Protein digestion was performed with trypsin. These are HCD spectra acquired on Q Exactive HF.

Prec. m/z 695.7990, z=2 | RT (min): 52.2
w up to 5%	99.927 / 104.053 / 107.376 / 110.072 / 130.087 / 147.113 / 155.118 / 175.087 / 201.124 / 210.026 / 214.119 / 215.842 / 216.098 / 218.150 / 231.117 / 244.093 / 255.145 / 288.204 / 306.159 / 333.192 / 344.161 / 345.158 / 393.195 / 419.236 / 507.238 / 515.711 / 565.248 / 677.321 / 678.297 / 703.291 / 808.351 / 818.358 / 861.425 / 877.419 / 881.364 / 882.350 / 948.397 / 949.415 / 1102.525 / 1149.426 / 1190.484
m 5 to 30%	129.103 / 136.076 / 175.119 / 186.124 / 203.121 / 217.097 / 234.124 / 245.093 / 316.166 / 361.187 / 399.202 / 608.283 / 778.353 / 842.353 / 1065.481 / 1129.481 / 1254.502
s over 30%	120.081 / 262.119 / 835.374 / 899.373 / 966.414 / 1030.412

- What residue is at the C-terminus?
  Arginine, symbol R.

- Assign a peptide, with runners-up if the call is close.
  FNVMGM[Oxidation]STNSMR (99%)

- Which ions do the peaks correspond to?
  b2 262.119, Imm-F 120.081, y8-CH4SO 835.374, y8 899.373, y9-CH4SO 966.414, y9 1030.412, b3 361.187, y10-CH4SO 1065.481, y10 1129.481, b2-NH3 245.093, y1 175.119, y5 608.283, y7 842.353, y7-CH4SO 778.353, int NV-CO 186.124, a2 234.124, int VM-CO 203.121, b3-NH3 344.161, y4 507.238, int NV 214.119, y3 393.195, Imm-M 104.053, int TN 216.098, a3 333.192, y9 2+ 515.711, y8-H2O 881.364, y10 2+ 565.248, y2 306.159, int NVM 345.158, y8-NH3 882.350, int VM 231.117

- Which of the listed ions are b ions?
  b2 and b3.

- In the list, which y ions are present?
  y1, y2, y3, y4, y5, y7, y8, y9 and y10.